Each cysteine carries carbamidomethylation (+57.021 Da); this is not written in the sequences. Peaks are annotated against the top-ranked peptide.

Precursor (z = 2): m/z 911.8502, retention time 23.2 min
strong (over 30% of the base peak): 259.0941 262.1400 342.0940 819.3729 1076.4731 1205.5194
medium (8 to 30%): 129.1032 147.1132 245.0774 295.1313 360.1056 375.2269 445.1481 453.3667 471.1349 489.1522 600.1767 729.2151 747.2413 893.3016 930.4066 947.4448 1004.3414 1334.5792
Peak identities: 147.1132: y1, 262.1400: y2, 375.2269: y3, 819.3729: y7, 947.4448: y8, 1076.4731: y9, 1205.5194: y10, 1334.5792: y11, 245.0774: b2, 360.1056: b3, 489.1522: b4, 747.2413: b6, 1004.3414: b8, 129.1032: y1-H2O, 930.4066: y8-NH3, 342.0940: b3-H2O, 471.1349: b4-H2O, 600.1767: b5-H2O, 729.2151: b6-H2O, 259.0941: internal EE
Match: EDDEEEEQGEEEIN[Deamidated]K
Confidence: 0.99
Mods: deamidation on N14
Theoretical neutral mass: 1821.6912 Da
Backbone bonds with an ion: 10 of 14
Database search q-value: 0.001
Neutral mass: 1821.686 Da

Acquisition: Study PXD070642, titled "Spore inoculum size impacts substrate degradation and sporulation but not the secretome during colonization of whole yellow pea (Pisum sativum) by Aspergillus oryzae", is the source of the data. Species listed for the study: Lathyrus oleraceus and Aspergillus oryzae RIB40. Proteins were cut into peptides with trypsin. Note that the instrument was Orbitrap Exploris 480.